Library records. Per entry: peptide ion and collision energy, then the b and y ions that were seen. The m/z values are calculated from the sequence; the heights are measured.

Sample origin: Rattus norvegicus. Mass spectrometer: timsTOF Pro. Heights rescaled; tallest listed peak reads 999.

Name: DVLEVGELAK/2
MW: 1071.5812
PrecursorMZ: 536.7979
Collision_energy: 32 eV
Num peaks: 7
331.234 768 y3
457.229 925 b4
517.298 999 y5
556.298 481 b5
616.366 888 y6
745.409 916 y7
858.493 759 y8

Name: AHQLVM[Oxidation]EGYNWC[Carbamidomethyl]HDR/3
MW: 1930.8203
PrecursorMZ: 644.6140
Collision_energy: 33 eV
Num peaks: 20
209.103 348 b2
290.146 554 y2
337.162 639 b3
387.161 371 y5(2+)
427.205 354 y3
444.182 959 y6(2+)
450.246 457 b4
525.714 400 y7(2+)
549.314 999 b5
554.225 571 y8(2+)
587.235 434 y4
618.746 337 y9(2+)
692.264 405 y10(2+)
741.798 485 y11(2+)
773.315 514 y5
821.848 639 b13(2+)
862.369 440 y13(2+)
882.414 274 b8
887.358 708 y6
1107.443 223 y8

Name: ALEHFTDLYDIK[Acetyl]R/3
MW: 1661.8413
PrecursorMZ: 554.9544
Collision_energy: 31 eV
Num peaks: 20
345.224 164 y2
368.703 183 y5(2+)
407.690 44 b7(2+)
451.230 151 b4
458.309 297 y3
573.336 999 y4
598.298 194 b5
675.346 132 y10(2+)
699.346 60 b6
736.399 450 y5
739.867 195 y11(2+)
796.409 98 y12(2+)
814.373 320 b7
849.483 92 y6
927.457 247 b8
964.510 180 y7
1065.557 96 y8
1090.520 105 b9
1205.547 37 b10
1212.626 135 y9

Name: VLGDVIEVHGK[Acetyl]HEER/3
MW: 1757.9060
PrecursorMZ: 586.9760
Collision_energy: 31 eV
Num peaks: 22
213.160 114 b2
304.162 95 y2
385.208 90 b4
433.204 182 y3
467.728 15 y7(2+)
484.277 78 b5
517.262 154 y8(2+)
570.263 171 y4
581.784 69 y9(2+)
597.361 50 b6
638.326 179 y10(2+)
687.860 224 y11(2+)
726.403 60 b7
740.369 89 y5
745.373 133 y12(2+)
773.884 999 y13(2+)
797.390 113 y6
825.472 15 b8
830.426 456 y14(2+)
934.449 214 y7
1033.517 118 y8
1162.560 86 y9

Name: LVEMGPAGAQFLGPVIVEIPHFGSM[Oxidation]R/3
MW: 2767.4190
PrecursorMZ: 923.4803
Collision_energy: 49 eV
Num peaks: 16
342.202 576 b3
530.264 500 b5
594.795 999 y10(2+)
613.276 356 y5
627.317 703 b6
698.354 330 b7
750.335 423 y6
777.909 508 y14(2+)
834.451 576 y15(2+)
847.388 415 y7
907.985 432 y16(2+)
960.472 432 y8
1071.562 449 y20(2+)
1089.515 254 y9
1120.088 432 y21(2+)
1214.624 432 b12

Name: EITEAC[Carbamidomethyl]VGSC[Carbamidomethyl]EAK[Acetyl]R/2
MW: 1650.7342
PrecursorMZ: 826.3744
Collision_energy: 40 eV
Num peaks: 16
344.182 200 b3
345.224 259 y2
416.262 159 y3
473.224 33 b4
544.261 218 b5
545.304 196 y4
704.292 296 b6
705.335 270 y5
792.367 200 y6
803.360 374 b7
849.388 999 y7
860.382 163 b8
948.457 237 y8
1108.487 314 y9
1179.525 92 y10
1308.567 229 y11

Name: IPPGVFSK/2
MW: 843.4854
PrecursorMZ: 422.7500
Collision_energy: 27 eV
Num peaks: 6
211.144 63 b2
381.213 525 y3
480.282 613 y4
537.303 341 y5
634.356 999 y6
731.409 677 y7

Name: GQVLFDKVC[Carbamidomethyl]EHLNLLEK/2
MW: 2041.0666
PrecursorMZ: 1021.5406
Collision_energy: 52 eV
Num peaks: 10
502.324 504 y4
545.308 359 b5
616.366 999 y5
660.335 543 b6
729.451 582 y6
788.430 349 b7
866.509 291 y7
887.499 223 b8
1047.529 359 b9
1176.572 107 b10

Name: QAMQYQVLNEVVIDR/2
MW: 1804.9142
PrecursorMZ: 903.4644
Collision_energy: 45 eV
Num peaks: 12
331.143 676 b3
459.202 415 b4
502.298 999 y4
622.265 423 b5
730.409 907 y6
750.324 377 b6
844.452 392 y7
849.392 69 b7
957.536 500 y8
1056.605 277 y9
1184.663 77 y10
1347.727 192 y11

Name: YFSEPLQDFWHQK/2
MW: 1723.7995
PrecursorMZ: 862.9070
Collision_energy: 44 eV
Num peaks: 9
311.139 910 b2
412.230 999 y3
624.266 611 b5
860.405 588 y6
865.409 400 b7
988.464 377 y7
1198.600 677 y9
1414.675 500 y11
1578.701 233 b12

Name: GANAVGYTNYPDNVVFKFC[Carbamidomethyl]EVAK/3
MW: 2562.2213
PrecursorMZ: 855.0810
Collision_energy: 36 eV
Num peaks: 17
314.146 467 b4
413.214 522 b5
470.236 249 b6
633.299 370 b7
734.347 213 b8
753.360 117 y6
776.895 314 y13(2+)
848.390 208 b9
858.427 461 y14(2+)
881.455 218 y7
915.448 401 y15(2+)
965.972 385 y16(2+)
1028.523 314 y8
1047.504 467 y17(2+)
1076.014 999 y18(2+)
1125.549 482 y19(2+)
1161.067 238 y20(2+)

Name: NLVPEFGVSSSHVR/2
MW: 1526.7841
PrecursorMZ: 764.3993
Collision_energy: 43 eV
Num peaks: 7
228.134 528 b2
327.203 999 b3
498.278 451 y4
672.342 624 y6
828.432 375 y8
975.501 797 y9
1201.596 375 y11

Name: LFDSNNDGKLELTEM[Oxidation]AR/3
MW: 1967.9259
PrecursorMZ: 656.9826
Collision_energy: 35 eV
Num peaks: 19
246.156 525 y2
376.187 649 b3
393.191 379 y3
463.219 284 b4
522.234 642 y4
582.308 831 y10(2+)
623.282 671 y5
696.843 335 y12(2+)
724.357 153 b13(2+)
736.366 452 y6
753.865 576 y13(2+)
797.380 605 y14(2+)
854.894 999 y15(2+)
865.408 314 y7
928.428 635 y16(2+)
978.492 576 y8
991.448 146 b9
1104.532 255 b10
1163.609 219 y10